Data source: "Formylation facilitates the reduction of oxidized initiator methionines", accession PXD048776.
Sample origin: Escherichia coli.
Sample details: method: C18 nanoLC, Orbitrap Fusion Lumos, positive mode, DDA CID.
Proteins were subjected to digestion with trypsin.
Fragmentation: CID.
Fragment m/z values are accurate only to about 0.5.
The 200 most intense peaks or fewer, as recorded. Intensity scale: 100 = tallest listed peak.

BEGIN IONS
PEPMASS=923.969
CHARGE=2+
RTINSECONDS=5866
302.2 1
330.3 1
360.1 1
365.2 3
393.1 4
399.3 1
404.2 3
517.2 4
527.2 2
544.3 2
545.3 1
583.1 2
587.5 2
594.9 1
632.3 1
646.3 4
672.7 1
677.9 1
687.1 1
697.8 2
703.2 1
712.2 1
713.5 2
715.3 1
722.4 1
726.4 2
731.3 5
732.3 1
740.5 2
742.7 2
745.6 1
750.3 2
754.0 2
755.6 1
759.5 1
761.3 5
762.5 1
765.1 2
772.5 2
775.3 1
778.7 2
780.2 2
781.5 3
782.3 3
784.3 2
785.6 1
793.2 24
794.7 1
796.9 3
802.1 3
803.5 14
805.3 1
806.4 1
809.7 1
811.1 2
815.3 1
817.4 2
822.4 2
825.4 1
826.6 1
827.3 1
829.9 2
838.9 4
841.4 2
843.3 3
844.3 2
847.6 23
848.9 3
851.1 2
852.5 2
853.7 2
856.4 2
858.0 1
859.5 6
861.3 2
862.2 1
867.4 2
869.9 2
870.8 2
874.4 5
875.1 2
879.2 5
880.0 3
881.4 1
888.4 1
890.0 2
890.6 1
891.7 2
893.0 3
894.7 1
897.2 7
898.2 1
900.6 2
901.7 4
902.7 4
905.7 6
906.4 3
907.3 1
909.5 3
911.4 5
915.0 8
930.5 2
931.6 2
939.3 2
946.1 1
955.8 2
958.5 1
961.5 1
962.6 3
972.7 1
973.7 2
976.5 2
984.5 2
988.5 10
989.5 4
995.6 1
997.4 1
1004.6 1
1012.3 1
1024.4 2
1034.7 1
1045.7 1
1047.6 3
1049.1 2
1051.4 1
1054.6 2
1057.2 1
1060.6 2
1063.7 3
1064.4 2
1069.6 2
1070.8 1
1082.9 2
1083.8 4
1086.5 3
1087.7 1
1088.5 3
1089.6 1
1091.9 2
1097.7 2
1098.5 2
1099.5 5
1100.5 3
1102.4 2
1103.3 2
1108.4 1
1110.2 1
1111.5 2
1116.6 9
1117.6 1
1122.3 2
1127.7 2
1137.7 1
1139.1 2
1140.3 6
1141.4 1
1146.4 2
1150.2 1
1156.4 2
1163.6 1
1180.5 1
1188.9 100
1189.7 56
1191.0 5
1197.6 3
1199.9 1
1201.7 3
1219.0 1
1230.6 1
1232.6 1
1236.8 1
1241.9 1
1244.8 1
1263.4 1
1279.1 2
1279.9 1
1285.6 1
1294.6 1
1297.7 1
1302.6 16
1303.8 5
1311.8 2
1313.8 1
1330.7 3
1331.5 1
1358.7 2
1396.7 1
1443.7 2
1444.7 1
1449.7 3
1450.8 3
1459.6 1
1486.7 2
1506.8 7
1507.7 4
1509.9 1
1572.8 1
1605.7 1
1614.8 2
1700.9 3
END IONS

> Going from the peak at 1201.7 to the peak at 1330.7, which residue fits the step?
They sit 129.0 apart, and that matches glutamate (E) (residue mass 129.0).

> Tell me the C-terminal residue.
Lysine, written K.

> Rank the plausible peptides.
- GLAVGFWQNLDELQEK: 99%

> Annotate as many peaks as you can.
404.2 (y3); 646.3 (y5); 731.3 (b7); 732.3 (b7 iso1); 761.3 (y6); 803.5 (y13++); 838.9 (y14++); 841.4 (b8-H2O); 859.5 (b8); 874.4 (y7); 915.0 (precursor-H2O++); 988.5 (y8); 989.5 (y8 iso1); 1069.6 (b10-NH3); 1070.8 (b10-NH3 iso1); 1086.5 (b10); 1087.7 (b10 iso1); 1099.5 (y9-NH3); 1100.5 (y9-NH3 iso1); 1116.6 (y9); 1117.6 (y9 iso1); 1201.7 (b11); 1302.6 (y10); 1303.8 (y10 iso1); 1330.7 (b12); 1449.7 (y11); 1450.8 (y11 iso1); 1506.8 (y12); 1507.7 (y12 iso1); 1700.9 (b15)

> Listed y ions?
y3, y5, y6, y7, y8, y9, y10, y11, y12, y13 and y14.

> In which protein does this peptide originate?
Glycerol kinase (glpK, P0A6F4), residues 449 to 464.